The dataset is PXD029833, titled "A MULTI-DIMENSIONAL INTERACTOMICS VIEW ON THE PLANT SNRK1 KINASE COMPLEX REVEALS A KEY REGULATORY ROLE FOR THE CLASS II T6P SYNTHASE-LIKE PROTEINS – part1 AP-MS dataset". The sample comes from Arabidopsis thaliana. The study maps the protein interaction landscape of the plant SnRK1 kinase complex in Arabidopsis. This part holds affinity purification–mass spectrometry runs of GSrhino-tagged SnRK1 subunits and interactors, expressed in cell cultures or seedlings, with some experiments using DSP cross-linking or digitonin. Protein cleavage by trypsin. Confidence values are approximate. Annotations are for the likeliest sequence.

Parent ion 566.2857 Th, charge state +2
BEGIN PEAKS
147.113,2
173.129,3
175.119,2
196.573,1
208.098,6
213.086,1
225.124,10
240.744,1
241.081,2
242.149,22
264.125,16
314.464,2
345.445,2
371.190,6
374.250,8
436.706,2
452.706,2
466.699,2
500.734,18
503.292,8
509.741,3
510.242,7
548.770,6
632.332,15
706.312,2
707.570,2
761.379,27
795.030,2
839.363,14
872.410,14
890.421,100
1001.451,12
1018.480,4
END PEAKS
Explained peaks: [(147.113, "y1"), (374.250, "y3"), (503.292, "y4"), (632.332, "y5"), (761.379, "y6"), (890.421, "y7"), (1018.480, "y8"), (509.741, "y8^2"), (242.149, "b2"), (371.190, "b3"), (872.410, "y7-18"), (436.706, "y7-18^2"), (1001.451, "y8-17"), (500.734, "y8-18^2"), (225.124, "b2-17")]
Peptide call: LQEEEEARK
ID confidence: near certain
Modified residues: none; Mass error: +0.1 ppm; Explained intensity: 77%; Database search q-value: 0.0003; Neutral mass: 1130.557 Da